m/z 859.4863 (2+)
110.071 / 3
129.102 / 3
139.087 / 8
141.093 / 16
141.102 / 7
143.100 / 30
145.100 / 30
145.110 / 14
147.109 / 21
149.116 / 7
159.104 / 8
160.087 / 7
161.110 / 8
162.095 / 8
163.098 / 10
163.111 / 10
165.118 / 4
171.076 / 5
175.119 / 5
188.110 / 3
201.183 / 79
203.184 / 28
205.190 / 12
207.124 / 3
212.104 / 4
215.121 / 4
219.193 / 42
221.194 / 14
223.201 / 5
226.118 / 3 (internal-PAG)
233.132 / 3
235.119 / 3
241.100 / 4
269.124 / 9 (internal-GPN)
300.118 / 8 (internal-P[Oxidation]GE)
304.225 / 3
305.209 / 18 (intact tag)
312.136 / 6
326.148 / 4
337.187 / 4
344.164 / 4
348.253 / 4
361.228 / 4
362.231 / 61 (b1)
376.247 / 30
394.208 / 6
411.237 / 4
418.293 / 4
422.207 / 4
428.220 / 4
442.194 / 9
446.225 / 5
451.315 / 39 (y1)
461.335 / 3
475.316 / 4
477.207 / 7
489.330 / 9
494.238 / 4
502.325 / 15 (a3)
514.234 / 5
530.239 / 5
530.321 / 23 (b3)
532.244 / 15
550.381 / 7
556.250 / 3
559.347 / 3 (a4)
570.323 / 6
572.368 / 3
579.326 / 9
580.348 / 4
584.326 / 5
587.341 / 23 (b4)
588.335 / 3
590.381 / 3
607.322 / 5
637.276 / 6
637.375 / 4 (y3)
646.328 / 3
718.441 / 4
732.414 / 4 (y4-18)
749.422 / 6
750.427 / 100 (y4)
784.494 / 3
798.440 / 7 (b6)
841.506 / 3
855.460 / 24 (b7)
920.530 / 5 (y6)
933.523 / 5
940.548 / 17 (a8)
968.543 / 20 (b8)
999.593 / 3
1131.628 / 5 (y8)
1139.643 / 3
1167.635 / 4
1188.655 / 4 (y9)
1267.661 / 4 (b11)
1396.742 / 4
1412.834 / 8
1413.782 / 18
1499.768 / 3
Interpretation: [iTRAQ8plex]-GPAGPNGIP[Oxidation]GEK[iTRAQ8plex]
Match probability: 90%
PTMs: an iTRAQ 8-plex tag on the N-terminus, oxidation on P9 and an iTRAQ 8-plex tag on K12
Formula: C61[13C]14H124N20[15N]2O23
Theoretical neutral mass: 1716.9620 Da
Precursor mass error: -2.3 ppm
Cleavages seen: 8 of 11
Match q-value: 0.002
Neutral mass: 1716.958 Da

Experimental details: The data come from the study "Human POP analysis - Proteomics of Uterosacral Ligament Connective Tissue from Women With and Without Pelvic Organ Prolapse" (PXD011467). This one is from Homo sapiens. Experimental condition: material: uterosacral ligament connective tissue. Protein digestion was performed with trypsin. For these measurements the instrument was Q Exactive.